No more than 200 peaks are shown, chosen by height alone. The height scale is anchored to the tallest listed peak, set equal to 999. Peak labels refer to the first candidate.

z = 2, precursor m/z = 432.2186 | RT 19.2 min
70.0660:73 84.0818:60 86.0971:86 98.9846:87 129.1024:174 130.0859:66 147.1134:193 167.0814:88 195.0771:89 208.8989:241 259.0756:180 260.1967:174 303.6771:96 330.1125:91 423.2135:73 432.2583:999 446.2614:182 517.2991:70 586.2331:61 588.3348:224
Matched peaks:
ion	m/z
Imm-K-NH3	84.0818
Imm-L/I	86.0971
y1-H2O	129.1024
y1-NH3	130.0859
y1	147.1134
b2-NH3	259.0756
y2	260.1967
b3-NH3	330.1125
precursor-H2O²⁺	423.2135
y4	446.2614
y5	517.2991
b6-H2O	586.2331
y6	588.3348
Sequence: QM(ox)AAGELK
Assignment confidence: confident, 99%
Formula: C35H62N10O13S; Calculated mass: 862.4219 Da; Explained intensity: 49%; Order not shown by the fragments: Q1-M2, G5-E6

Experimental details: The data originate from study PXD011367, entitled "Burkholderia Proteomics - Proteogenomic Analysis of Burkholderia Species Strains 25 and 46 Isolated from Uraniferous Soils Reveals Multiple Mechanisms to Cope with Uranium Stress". The biological material was derived from Burkholderia sp. H5.7(2011). Conditions of this sample: strain: SRS-46; genome: SAMN08567954; material: cells; treatment: untreated (no uranium); dose: 0 µM uranium; time: 1 day; medium: 4 M medium with 0.04% yeast extract. Enzyme used for proteolysis: trypsin. Instrument of acquisition: Q Exactive.